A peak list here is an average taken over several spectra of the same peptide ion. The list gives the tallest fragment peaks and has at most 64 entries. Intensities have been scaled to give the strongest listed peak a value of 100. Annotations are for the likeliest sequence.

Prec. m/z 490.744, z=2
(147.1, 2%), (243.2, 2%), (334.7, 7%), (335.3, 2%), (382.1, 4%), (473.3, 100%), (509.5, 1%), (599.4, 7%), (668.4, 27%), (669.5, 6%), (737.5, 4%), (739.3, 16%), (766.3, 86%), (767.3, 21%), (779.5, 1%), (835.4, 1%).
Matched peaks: y1 +K at 147.1 | y5 at 599.4 | y6 +S[Phospho] at 766.3 | b3 +TIS[Phospho] at 382.1 | y2-H2O at 243.2 | y6-H3PO4 at 668.4 | y6-H3PO4^2 at 334.7 | b5-H3PO4 at 509.5 | y6-H3PO4+i at 669.5 | y6+i at 767.3
Best match: TIS[Phospho]QPLNK
Reliability: near certain
Calculated mass: 979.4740 Da | Share of listed intensity explained: 57% | Backbone bonds with an ion: 3 of 7 | Order not shown by the fragments: T1-I2, Q4-N7

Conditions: Material from Plasmodium falciparum was analysed. These are CID spectra. Fragment m/z values are accurate only to about 0.5.